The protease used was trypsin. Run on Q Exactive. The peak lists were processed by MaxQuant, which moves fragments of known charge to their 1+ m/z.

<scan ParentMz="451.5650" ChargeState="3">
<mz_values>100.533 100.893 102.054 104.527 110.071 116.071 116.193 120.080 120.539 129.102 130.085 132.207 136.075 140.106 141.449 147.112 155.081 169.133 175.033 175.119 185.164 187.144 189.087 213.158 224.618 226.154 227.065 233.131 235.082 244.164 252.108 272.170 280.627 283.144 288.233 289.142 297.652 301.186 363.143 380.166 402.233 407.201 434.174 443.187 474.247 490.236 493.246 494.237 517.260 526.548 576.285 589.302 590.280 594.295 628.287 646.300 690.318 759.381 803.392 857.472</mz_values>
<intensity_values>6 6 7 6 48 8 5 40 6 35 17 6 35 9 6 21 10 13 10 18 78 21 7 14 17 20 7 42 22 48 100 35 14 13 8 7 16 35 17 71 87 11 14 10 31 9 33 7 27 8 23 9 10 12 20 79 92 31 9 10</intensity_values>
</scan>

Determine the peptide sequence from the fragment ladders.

The precursor ion at m/z 451.5650 carries charge 3+, so its neutral mass is 1351.673 Da.

y series, reading in from the C-terminus, initial value water plus a proton (19.018):
y1 147.112: +128.094 = K
y2 244.164: +97.052 = P
y3 301.186: +57.022 = G
y4 402.233: +101.047 = T
y5 517.260: +115.027 = D
y6 646.300: +129.040 = E
y7 759.381: +113.081 = L/I
Going from the last y ion to the whole peptide (MH+): 593.30 = unidentified residues

b ions read from the N-terminal end; the starting point is a proton (1.007):
b2 252.108: +251.101 = a gap consistent with H + N
b3 380.166: +128.058 = Q
b4 493.246: +113.080 = L/I
b5 594.295: +101.049 = T

Putting the steps together: [gap 251.101]QLTLEDTGPK. This is not a full sequence. Each L may be isoleucine.

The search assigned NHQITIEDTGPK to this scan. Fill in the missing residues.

NH accounts for the 251.101 gap (calc. 251.102).
Peptide mass: 1351.673 Da (calculated).

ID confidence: 99%
Identified fragments:
- 147.112: y1
- 244.164: y2
- 301.186: y3
- 402.233: y4
- 517.260: y5
- 646.300: y6
- 759.381: y7
- 252.108: b2
- 380.166: b3
- 493.246: b4
- 594.295: b5
- 297.652: b5++
- 129.102: y1-H2O
- 130.085: y1-NH3
- 226.154: y2-H2O
- 628.287: y6-H2O
- 235.082: b2-NH3
- 363.143: b3-NH3
- 576.285: b5-H2O
- 289.142: b5-NH3++
- 155.081: int(GP)
- 102.054: Imm-E
- 110.071: Imm-H